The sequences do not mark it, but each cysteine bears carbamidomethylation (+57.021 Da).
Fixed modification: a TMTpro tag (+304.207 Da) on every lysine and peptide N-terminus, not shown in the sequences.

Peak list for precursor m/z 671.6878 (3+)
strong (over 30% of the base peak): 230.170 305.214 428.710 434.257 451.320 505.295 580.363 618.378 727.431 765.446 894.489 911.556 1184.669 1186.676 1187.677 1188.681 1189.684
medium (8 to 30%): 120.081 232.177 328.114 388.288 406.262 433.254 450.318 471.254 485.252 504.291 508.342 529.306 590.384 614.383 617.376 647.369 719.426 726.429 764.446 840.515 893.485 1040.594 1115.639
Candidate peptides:
#1 SHPDDIMAEVYK (confidence 90%)
Explained intensity: 18%
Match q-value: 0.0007
Residues the ladder does not order: S1-H2, P3-D5, M7-V10
Peaks accounted for: whole tag 305.214; b5^2 428.710; y1 451.320; b6^2 485.252; b2 529.306; y2 614.383

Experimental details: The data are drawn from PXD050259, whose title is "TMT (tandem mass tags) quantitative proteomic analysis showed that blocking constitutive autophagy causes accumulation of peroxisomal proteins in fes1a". Sample species: Arabidopsis thaliana. Proteins were cut into peptides with trypsin. Fragmentation was carried out by HCD, with Q Exactive HF as the instrument.